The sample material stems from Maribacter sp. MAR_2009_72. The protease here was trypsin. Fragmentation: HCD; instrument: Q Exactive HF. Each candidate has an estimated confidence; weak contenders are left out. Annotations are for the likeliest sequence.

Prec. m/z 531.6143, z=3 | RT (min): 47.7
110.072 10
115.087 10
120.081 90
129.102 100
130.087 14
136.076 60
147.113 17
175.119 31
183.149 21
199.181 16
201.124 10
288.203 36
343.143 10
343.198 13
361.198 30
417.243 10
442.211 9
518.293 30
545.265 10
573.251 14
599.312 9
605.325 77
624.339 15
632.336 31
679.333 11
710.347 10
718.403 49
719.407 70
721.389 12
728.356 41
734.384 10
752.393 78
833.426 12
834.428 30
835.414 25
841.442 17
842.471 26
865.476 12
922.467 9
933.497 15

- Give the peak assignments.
  120.081	imm F
752.393	y6
605.325	y5
728.356	b6
288.203	y2
175.119	y1
518.293	y4
841.442	b7
865.476	y7
417.243	y3
734.384	y6-H2O
710.347	b6-H2O
599.312	b5

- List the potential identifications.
  NKIDQELFSTEIR
Assignment confidence: 0.98
Alternatives: nothing close
Probable co-eluting peptide: MPNMVVSGGPGSGLYK/3 at m/z 531.93, with y1 147.113, b3 343.143, b5 573.251, y6 624.339, y7 721.389, y10 922.467